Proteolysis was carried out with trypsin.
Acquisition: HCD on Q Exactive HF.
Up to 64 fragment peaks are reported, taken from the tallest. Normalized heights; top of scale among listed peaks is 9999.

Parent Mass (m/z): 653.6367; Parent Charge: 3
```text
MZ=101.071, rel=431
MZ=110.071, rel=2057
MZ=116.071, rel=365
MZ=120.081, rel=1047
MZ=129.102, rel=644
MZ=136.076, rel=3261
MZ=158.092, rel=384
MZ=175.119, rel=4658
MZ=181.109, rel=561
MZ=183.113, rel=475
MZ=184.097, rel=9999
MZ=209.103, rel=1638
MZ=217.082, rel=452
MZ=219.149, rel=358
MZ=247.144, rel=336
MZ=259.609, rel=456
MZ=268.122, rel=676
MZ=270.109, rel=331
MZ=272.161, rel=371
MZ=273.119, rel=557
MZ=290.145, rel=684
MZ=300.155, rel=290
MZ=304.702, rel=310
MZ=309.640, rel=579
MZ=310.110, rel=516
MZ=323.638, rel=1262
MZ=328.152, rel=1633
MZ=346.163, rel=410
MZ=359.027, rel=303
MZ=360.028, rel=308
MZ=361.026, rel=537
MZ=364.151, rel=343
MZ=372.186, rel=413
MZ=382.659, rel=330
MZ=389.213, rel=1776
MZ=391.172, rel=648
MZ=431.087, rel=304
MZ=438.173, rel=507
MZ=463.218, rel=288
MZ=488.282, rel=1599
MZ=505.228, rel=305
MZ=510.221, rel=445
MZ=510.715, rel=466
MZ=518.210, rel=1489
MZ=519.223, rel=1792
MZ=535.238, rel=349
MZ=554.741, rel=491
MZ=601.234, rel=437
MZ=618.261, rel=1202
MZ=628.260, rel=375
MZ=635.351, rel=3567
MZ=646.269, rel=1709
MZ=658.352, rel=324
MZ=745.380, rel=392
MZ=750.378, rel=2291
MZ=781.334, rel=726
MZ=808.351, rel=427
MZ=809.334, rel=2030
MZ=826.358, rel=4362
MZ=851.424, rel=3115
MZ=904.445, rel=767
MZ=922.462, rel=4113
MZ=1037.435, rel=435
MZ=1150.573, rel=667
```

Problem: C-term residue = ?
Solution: R = arginine.

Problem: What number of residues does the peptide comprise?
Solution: The peptide is 16 residues long.

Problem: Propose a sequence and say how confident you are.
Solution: {"HAHGDQYK[Succinyl]ATDFVVDR": "secure"}

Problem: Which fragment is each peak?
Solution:
- 101.071: immonium Q
- 110.071: immonium H
- 120.081: immonium F
- 136.076: immonium Y
- 158.092: y1-NH3
- 175.119: y1
- 181.109: a2
- 209.103: b2
- 217.082: int. TD
- 219.149: int. FV-CO
- 247.144: int. FV
- 259.609: b5++
- 272.161: int. K[Succinyl]A-CO
- 273.119: y2-NH3
- 290.145: y2
- 300.155: int. K[Succinyl]A
- 323.638: b6++
- 328.152: b3-H2O
- 346.163: b3
- 364.151: int. TDF
- 372.186: y3-NH3
- 389.213: y3
- 438.173: int. HGDQ
- 463.218: int. YK[Succinyl]A
- 488.282: y4
- 510.221: b8-H2O++
- 510.715: b8-NH3++
- 518.210: b5
- 519.223: b8++
- 554.741: b9++
- 628.260: b6-H2O
- 635.351: y5
- 646.269: b6
- 750.378: y6
- 781.334: a7
- 809.334: b7
- 851.424: y7
- 904.445: y8-H2O
- 922.462: y8
- 1037.435: b8
- 1150.573: y9

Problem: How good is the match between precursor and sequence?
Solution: With a calculated m/z of 653.6379, the error comes to -1.8 ppm.

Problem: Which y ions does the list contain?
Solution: y1, y2, y3, y4, y5, y6, y7, y8 and y9.